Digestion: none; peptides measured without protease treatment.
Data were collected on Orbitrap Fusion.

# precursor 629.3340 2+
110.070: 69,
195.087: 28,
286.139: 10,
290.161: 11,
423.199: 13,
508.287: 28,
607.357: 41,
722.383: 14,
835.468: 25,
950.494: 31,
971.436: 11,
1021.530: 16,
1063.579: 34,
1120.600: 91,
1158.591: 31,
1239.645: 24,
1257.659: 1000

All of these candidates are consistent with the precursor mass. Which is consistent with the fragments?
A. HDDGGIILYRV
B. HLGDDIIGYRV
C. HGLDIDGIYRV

HGLDIDGIYRV, listed as C. Series b and y, matched ions: 1 for A, 5 for B and 8 for C.

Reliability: 99%
Assigned peaks: 607.357 (y5); 722.383 (y6); 835.468 (y7); 950.494 (y8); 1063.579 (y9); 1120.600 (y10); 195.087 (b2); 423.199 (b4); 290.161 (b3-18); 1257.659 (parent); 286.139 (int GLD); 110.070 (imm. H)